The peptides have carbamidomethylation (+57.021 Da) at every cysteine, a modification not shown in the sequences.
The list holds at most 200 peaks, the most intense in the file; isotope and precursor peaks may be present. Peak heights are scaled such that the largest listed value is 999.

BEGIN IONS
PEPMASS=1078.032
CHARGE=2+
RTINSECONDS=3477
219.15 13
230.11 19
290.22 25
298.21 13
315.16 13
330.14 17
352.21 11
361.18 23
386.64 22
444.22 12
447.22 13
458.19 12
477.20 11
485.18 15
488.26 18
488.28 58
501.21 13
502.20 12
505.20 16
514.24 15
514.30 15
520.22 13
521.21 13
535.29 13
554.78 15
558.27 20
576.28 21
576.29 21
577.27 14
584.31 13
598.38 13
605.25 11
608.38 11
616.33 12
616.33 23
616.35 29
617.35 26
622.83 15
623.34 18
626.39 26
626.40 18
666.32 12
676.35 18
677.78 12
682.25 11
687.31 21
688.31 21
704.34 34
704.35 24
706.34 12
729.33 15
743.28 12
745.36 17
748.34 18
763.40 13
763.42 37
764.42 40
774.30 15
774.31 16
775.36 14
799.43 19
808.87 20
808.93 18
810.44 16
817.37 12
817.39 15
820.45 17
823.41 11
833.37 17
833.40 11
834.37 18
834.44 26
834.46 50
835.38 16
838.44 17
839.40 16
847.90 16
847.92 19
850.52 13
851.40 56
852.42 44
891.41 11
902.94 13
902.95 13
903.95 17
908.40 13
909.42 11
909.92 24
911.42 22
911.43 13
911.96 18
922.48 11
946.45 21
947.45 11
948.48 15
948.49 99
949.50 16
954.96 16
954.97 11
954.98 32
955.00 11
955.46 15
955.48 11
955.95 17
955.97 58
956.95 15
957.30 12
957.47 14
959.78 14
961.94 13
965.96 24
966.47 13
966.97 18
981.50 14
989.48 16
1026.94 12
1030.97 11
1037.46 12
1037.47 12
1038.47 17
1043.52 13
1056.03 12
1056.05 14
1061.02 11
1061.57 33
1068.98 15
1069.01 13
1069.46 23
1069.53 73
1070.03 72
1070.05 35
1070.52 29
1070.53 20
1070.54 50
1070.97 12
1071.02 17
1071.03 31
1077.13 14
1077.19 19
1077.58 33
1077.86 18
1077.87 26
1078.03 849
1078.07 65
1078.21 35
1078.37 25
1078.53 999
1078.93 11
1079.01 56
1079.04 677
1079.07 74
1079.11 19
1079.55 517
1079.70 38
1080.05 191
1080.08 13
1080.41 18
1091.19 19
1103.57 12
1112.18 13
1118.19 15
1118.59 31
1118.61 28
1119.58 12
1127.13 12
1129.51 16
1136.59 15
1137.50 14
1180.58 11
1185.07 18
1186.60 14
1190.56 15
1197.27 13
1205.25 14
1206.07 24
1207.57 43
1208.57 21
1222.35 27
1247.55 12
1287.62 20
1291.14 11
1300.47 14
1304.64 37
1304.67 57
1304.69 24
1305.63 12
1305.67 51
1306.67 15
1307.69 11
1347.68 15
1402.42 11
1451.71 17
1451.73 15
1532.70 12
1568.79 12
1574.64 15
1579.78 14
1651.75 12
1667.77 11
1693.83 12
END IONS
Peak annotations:
y4+: 488.28
y5+: 616.35
y6+: 763.42
y7+: 834.46
y8+: 948.49
y9+: 1061.57
y10+: 1118.59
y12+: 1304.67
y13+: 1451.73
y14+: 1579.78
y15+: 1693.83
y16++: 911.43
y17++: 954.96
b5+: 576.28
b6+: 704.34
b7+: 851.40
b9+: 1037.47
b11+: 1207.57
b15+: 1667.77
y12-NH3+: 1287.62
y16-NH3++: 902.94
y17-NH3++: 946.45
b4-H2O+: 444.22
b5-H2O+: 558.27
b6-NH3+: 687.31
b7-H2O+: 833.40
b7-NH3+: 834.37
b8-NH3+: 891.41
b11-NH3+: 1190.56
a2+: 219.15
a7+: 823.41
precursor-H2O++: 1069.01
precursor-NH3++: 1069.53
precursor++: 1078.03
int(SQN): 330.14
b7-NH3+ isotope: 835.38
y8+ isotope: 949.50
precursor-NH3++ isotope: 1070.03
precursor-NH3++ 2nd isotope: 1070.53
b11+ isotope: 1208.57
y12+ isotope: 1305.67
y12+ 2nd isotope: 1306.67
Proposed peptide: FVSQNQFGEGLNAFQEALR [99%]
Mods: none
Chemical formula: C96H143N27O30
Cleavages seen: 13 of 18
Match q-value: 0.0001
Taxon: Candidatus Lokiarchaeum

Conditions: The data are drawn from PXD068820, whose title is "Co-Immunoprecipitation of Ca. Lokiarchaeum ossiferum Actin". The biological source of the sample is Candidatus Lokiarchaeum ossiferum. Sample conditions: material: formaldehyde-crosslinked cell lysate; treatment: anti-Lokiactin antibody pull-down; extract: immunoprecipitation, on-bead digest. Enzyme: trypsin. Data acquired on timsTOF HT.